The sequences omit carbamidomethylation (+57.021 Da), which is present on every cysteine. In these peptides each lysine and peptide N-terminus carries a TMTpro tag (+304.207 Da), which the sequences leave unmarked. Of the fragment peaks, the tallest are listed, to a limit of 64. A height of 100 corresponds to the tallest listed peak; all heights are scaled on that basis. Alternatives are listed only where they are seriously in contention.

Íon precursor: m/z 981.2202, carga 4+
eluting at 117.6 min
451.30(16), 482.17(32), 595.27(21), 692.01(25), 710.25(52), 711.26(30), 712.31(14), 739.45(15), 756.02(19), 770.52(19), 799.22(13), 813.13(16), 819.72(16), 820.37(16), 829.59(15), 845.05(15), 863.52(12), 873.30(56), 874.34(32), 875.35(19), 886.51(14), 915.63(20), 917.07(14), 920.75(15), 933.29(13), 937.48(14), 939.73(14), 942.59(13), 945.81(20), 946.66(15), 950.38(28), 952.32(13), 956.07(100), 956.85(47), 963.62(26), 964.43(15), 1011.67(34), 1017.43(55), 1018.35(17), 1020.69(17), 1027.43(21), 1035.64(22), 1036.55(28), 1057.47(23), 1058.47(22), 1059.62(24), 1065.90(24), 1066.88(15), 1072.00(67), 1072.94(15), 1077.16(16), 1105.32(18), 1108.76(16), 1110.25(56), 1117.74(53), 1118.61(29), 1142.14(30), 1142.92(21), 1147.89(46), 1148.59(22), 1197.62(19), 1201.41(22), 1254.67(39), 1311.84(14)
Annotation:
482.17 y(3)
595.27 y(4)
710.25 y(5)
711.26 y(5) M+1
756.02 b(11)²⁺
813.13 b(12)²⁺
845.05 y(13)²⁺
863.52 b(13)²⁺
873.30 y(6)
874.34 y(6) M+1
886.51 b(6)-H2O
1057.47 y(8)
1117.74 b(17)²⁺
1197.62 b(18)²⁺ or y(19)-H2O²⁺
Plausible peptides:
#1 NATLSIHQLVENTDETYCIDNEALYDICFR | 90%
Modifications: only the fixed ones
Error: -0.1 ppm
Intensity explained: 24%
Cleavages seen: 9 of 29
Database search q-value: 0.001
Protein match: Tubulin beta-3 chain (TUBB3, Q13509)
Specificity: one end was not made by the enzyme
Residues the ladder does not order: N1-E11, D14-Y17, C18-E22, A23-L24, C28-R30

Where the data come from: Organism: Homo sapiens. Sample details: material: retina (macular punch inferior to fovea); mixed in multiplex: post-mortem interval 12 h and 18 h, 7 donors; fraction: high pH fraction 24% acetonitrile. Proteolytic enzyme: trypsin. Instrument and fragmentation method: Orbitrap Eclipse, CID. Fragments were measured at unit resolution, so match them within 0.5 m/z.